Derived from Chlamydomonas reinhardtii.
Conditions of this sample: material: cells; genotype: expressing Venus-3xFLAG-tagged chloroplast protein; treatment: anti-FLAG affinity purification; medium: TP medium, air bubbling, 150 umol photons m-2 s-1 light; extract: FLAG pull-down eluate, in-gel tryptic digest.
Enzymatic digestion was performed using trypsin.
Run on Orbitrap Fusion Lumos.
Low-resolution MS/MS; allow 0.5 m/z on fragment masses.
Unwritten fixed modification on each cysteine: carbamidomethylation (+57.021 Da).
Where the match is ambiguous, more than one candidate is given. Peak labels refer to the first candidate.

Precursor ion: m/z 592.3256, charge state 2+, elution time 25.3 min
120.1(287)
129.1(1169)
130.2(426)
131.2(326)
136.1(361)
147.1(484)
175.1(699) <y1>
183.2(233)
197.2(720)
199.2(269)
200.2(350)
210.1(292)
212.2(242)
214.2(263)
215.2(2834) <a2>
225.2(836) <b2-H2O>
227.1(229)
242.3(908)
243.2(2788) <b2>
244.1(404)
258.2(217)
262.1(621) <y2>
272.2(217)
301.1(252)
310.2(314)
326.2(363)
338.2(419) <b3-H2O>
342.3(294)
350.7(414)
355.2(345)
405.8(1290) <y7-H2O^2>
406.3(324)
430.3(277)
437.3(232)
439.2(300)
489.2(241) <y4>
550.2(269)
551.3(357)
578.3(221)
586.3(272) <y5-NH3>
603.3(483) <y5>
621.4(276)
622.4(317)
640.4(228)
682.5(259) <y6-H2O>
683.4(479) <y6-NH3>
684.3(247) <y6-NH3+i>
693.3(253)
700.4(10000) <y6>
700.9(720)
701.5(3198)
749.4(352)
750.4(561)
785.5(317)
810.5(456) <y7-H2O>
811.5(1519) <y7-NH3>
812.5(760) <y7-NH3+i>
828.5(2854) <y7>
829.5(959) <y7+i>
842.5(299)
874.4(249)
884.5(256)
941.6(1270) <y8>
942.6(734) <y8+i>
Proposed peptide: ELIQPNNLSR (0.99)
Modifications: none | Chemical formula: C50H86N16O17 | Precursor error: +0.8 ppm | Protein match: PUM-HD domain-containing protein (CHLRE_12g544700v5, A0A2K3D6L9) | Measured neutral mass: 1182.637 Da | Stretches of unproven order: E1-L2, N7-L8